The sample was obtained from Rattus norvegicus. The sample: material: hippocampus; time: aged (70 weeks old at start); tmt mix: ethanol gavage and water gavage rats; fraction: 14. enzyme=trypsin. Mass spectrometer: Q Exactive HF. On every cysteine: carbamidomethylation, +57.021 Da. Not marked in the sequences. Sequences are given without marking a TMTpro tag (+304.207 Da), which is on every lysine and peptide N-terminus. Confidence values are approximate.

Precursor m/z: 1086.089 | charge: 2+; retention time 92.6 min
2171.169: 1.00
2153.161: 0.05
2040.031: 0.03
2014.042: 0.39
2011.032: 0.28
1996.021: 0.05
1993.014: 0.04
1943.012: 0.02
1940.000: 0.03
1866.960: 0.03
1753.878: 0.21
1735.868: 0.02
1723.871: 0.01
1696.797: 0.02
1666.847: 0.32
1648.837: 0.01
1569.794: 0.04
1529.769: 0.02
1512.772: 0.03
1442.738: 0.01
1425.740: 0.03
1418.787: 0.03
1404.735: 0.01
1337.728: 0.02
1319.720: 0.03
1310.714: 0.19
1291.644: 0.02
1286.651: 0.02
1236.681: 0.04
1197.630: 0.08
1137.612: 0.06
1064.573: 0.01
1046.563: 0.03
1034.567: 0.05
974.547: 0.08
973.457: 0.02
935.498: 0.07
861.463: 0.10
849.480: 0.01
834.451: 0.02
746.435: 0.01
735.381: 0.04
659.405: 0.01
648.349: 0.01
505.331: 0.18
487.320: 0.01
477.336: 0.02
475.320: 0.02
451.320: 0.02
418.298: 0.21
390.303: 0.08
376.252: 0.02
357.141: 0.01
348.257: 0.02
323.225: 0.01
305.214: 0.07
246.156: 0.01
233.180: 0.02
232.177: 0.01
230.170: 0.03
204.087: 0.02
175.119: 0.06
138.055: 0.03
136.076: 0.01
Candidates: {"LSPGSDIYVTVSSMALAR": "near certain"}
Elemental formula: C89[13C]7H160N22[15N]2O30S
Calculated mass: 2170.1628 Da
Cleavages seen: 14 of 17
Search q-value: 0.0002
Observed mass: 2170.163 Da
Ion assignments:
  175.119 y1
  246.156 y2
  648.349 y6
  735.381 y7
  834.451 y8
  935.498 y9
  1034.567 y10
  1197.630 y11
  1310.714 y12
  1425.740 y13
  1512.772 y14
  1569.794 y15
  1666.847 y16
  1753.878 y17
  418.298 b1
  505.331 b2
  659.405 b4
  746.435 b5
  861.463 b6
  974.547 b7
  1137.612 b8
  1236.681 b9
  1337.728 b10
  1648.837 y16-H2O
  1735.868 y17-H2O
  487.320 b2-H2O
  1319.720 b10-H2O
  1418.787 b11-H2O
  390.303 a1
  477.336 a2
  2171.169 parent
  357.141 int(PGSD)
  136.076 Y immonium
  305.214 tag ion